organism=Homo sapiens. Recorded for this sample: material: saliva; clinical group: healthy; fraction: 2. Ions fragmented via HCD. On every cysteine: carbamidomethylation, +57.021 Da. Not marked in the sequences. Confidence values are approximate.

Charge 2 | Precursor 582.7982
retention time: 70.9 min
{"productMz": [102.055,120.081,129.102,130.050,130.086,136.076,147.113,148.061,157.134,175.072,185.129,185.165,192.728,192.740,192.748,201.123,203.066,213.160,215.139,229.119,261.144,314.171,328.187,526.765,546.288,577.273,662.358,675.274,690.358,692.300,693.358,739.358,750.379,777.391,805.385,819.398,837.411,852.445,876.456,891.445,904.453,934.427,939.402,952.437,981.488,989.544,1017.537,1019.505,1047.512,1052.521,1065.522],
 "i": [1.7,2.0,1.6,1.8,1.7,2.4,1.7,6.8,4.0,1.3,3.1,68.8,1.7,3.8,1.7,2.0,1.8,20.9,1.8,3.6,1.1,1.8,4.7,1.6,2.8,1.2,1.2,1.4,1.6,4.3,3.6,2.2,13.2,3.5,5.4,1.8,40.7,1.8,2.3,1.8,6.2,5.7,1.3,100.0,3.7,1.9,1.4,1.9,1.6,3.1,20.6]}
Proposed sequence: VLDSGFREIE
Est. probability: 99%
Molecular formula: C51H81N13O18
Cleavages seen: 8 of 9
Source protein: Polymeric immunoglobulin receptor (PIGR, P01833)
Protein positions: 586-595
Measured neutral mass: 1163.582 Da
Annotated peaks: y1 (148.06), y2 (261.14), y4 (546.29), y5 (693.36), y6 (750.38), y7 (837.41), y8 (952.44), y9 (1065.52), b2 (213.16), b3 (328.19), b8 (904.45), b9 (1017.54), y1-H2O (130.05), y7-H2O (819.40), y8-H2O (934.43), y9-H2O (1047.51), a2 (185.17), a8 (876.46), a9 (989.54), int DS-CO (175.07), int LD-CO (201.12), int DS (203.07), int LD (229.12), immonium E (102.06), immonium F (120.08)